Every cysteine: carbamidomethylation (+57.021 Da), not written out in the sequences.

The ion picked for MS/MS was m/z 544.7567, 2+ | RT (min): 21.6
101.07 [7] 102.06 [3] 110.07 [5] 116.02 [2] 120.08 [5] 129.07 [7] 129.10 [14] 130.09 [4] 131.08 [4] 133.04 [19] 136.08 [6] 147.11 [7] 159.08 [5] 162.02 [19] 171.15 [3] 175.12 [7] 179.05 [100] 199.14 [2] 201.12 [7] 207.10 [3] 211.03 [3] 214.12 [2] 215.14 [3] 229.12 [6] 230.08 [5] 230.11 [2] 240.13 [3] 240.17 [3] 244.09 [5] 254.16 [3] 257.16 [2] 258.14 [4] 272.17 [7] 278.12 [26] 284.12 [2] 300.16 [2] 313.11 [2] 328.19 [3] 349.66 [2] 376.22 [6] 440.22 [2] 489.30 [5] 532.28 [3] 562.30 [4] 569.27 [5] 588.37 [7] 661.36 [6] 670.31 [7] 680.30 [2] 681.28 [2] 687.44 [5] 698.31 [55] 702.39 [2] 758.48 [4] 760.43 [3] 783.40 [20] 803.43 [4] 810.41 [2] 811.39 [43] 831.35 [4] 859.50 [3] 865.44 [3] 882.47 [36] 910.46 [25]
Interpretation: RPGEEEIVC - secure, 99%
PTMs: only the fixed ones; Elemental formula: C44H73N13O17S; Calculated mass: 1087.4968 Da; Share of listed intensity explained: 62%; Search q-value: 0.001; Cleavage: one end was not made by the enzyme; Residues whose order the peaks leave open: R1-P2, G3-E4
What each peak is:
m/z 102.06: Imm-E
m/z 133.04: Imm-C(cam)
m/z 179.05: y1
m/z 254.16: b2
m/z 278.12: y2
m/z 284.12: int. PGE
m/z 349.66: b6²⁺
m/z 440.22: b4
m/z 569.27: b5
m/z 670.31: a6
m/z 680.30: b6-H2O
m/z 681.28: b6-NH3
m/z 698.31: b6
m/z 783.40: a7
m/z 811.39: b7
m/z 882.47: a8
m/z 910.46: b8

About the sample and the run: Sample source (organism): Actinia fragacea. Sample conditions: extract: SDT buffer protein extract, trypsin digest. The protein sample was treated with trypsin for digestion. Precursors were fragmented using HCD; instrument: Q Exactive HF.